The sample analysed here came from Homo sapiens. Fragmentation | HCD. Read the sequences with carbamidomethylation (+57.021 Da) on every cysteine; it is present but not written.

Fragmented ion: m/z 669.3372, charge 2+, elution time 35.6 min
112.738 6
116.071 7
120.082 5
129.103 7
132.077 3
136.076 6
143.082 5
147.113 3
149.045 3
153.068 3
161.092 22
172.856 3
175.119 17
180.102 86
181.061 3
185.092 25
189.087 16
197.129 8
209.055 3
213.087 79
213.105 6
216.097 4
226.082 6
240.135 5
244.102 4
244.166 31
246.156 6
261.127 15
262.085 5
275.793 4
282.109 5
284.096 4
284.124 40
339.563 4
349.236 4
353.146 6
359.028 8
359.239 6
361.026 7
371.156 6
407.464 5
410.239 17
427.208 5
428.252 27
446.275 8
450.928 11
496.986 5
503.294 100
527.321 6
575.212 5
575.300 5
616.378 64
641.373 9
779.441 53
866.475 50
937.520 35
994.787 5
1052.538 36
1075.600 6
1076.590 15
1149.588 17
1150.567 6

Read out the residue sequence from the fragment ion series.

Neutral mass 1336.660 Da (precursor m/z 669.3372, 2+).

y fragments, read from the C-terminus, starting with one water and one proton (19.018):
y1 175.119: +156.101 = R
y2 246.156: +71.037 = A
y3 359.239: +113.083 = L/I
y4 446.275: +87.036 = S
y5 503.294: +57.019 = G
y6 616.378: +113.084 = L/I
y7 779.441: +163.063 = Y
y8 866.475: +87.034 = S
y 1052.538: +186.063 = a gap, perhaps W, or A + D, or E + G
y 1149.588: +97.050 = P
Whole peptide (MH+) minus the last y ion: 188.08 = a gap, perhaps G + M, or S + T

From these steps alone: {188.08}P{186.063}SYLGSLAR. I and L are not distinguished.

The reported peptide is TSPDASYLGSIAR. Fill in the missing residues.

188.08 Da is TS, whose residues add up to 188.080.
186.063 Da is DA, whose residues add up to 186.064.
The peptide's calculated mass is 1336.662 Da.

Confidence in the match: 99%
Ion assignments: 175.119 = y1 +R | 246.156 = y2 +A | 359.239 = y3 +I | 446.275 = y4 +S | 503.294 = y5 +G | 616.378 = y6 +L | 779.441 = y7 +Y | 866.475 = y8 +S | 1052.538 = y10 +DA | 1149.588 = y11 +P | 575.300 = y11^2 | 189.087 = b2 +TS | 161.092 = a2 | 185.092 = internal-SP | 213.087 = internal-PD | 284.124 = internal-PDA | 371.156 = internal-SPDA | 136.076 = Imm-Y